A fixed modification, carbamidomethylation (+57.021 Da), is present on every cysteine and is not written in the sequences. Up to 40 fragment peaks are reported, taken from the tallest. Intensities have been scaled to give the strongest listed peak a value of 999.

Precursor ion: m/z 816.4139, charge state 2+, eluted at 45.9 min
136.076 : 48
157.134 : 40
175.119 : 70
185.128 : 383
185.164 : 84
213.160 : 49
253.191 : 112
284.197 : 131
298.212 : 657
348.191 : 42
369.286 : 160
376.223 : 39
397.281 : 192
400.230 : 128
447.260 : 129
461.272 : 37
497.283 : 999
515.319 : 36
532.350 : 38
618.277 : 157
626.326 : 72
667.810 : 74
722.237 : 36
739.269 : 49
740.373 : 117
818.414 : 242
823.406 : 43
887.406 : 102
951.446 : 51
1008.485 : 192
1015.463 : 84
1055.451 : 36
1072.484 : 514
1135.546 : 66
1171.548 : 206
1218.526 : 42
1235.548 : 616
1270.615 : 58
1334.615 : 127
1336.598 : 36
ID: IALVYGQM(ox)NEPPGAR
Estimated confidence: 99%
Elemental formula: C71H114N20O22S; Theoretical neutral mass: 1630.8137 Da; Error: -0.3 ppm; Explained intensity: 89%; Bond coverage: 11 of 14; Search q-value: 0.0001; Species: Synechocystis sp.; Precursor neutral mass: 1630.813 Da
Ions assigned: 497.283 [y_5], 298.212 [b_3], 1235.548 [y_11], 1072.484 [y_10], 185.128 [b_2], 1171.548 [y_11-CH4SO], 1008.485 [y_10-CH4SO], 397.281 [b_4], 369.286 [a_4], 618.277 [y_11 2+], 284.197 [internal-ALV], 447.260 [internal-ALVY], 400.230 [y_4], 1334.615 [y_12], 740.373 [y_7], 887.406 [y_8], 1015.463 [y_9], 185.164 [internal-LV-CO], 667.810 [y_12 2+], 626.326 [y_6], 175.119 [y_1], 1135.546 [b_10], 1270.615 [y_12-CH4SO], 213.160 [internal-LV], 136.076 [immonium Y], 823.406 [y_8-CH4SO], 1218.526 [y_11-NH3], 157.134 [a_2], 376.223 [internal-LVY], 1055.451 [y_10-NH3]

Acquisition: Sample origin: Synechocystis sp. PCC 6803 substr. GT-S. Phycobilisome core was cross-linked with BS3-H12/D12 (10-, 50- or 100-fold excess), quenched with Tris, desalted and acetone precipitated. It was reduced with TCEP, alkylated with iodoacetamide and digested with Lys-C and trypsin, then analysed by LC-MS/MS on a Q Exactive HF. Conditions of this sample: treatment: BS3 chemical cross-linking. Cleaved with trypsin. Acquisition was done on Q Exactive HF.